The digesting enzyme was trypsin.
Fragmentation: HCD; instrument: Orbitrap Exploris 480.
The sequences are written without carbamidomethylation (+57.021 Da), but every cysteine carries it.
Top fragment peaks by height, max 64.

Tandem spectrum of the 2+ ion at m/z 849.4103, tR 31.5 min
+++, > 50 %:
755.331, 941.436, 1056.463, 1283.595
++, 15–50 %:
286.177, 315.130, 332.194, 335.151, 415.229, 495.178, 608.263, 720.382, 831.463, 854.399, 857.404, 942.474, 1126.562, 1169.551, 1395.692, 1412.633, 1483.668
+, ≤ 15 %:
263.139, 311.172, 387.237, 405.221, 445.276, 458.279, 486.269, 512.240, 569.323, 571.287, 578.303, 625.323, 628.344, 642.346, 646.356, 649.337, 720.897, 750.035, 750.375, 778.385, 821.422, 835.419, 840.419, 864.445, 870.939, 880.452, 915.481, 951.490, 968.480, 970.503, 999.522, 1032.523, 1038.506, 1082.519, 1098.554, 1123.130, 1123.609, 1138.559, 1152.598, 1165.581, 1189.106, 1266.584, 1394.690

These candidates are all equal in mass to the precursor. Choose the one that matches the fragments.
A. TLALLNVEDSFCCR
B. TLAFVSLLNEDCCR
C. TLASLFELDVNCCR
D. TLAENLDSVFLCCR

Result: D, TLAENLDSVFLCCR.

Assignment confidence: 0.90
Ion assignments:
286.18 → b(3)
315.13 → internal-AEN
335.15 → y(2)
495.18 → y(3)
512.24 → b(5)-NH3
608.26 → y(4)
625.32 → b(6)-NH3
642.35 → b(6)
755.33 → y(5)
854.40 → y(6)
941.44 → y(7)
1056.46 → y(8)
1169.55 → y(9)
1283.60 → y(10)
1412.63 → y(11)
1483.67 → y(12)